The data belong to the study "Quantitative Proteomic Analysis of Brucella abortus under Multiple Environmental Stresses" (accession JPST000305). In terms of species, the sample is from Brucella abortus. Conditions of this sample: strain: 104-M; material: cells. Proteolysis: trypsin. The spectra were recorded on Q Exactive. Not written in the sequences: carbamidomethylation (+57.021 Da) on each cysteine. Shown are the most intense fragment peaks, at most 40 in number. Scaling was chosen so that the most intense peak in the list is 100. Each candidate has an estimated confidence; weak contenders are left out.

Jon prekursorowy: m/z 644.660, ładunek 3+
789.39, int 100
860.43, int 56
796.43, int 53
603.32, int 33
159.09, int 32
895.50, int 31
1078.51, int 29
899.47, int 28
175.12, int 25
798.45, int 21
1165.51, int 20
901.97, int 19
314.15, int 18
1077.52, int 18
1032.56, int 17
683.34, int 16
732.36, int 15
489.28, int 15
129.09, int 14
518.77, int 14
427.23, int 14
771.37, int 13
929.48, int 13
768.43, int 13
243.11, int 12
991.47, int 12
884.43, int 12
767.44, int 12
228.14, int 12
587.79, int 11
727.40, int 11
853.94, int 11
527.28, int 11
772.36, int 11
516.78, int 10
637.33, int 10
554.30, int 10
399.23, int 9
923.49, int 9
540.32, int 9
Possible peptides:
- AGGGAILNISSMAGENTNVR (0.99)
Modifications: none
Elemental formula: C78H134N26O29S
Calculated monoisotopic mass: 1930.9531 Da
Backbone bonds with an ion: 12 of 19
Protein: 7-alpha-hydroxysteroid dehydrogenase (BruAb1_1604, Q57BQ7)
Neutral mass: 1930.958 Da
Order not shown by the fragments: A1-G4, N8-I9, T17-V19
Fragment matches: 175.12 y1, 228.14 int LN, 243.11 b4, 314.15 b5, 399.23 a6, 427.23 b6, 489.28 y4, 540.32 b7, 603.32 y5, 637.33 b8-17, 732.36 y6, 767.44 b9, 771.37 y7-18, 772.36 y7-17, 789.39 y7, 860.43 y8, 923.49 b11-18, 991.47 y9
Apparently also in the isolation window: KPDGSVLAMHVIEEIHR, 3+, precursor 644.34. Ions: 554.30 y4, 768.43 b8, 796.43 y6, 895.50 y7, 899.47 b9, 1032.56 y8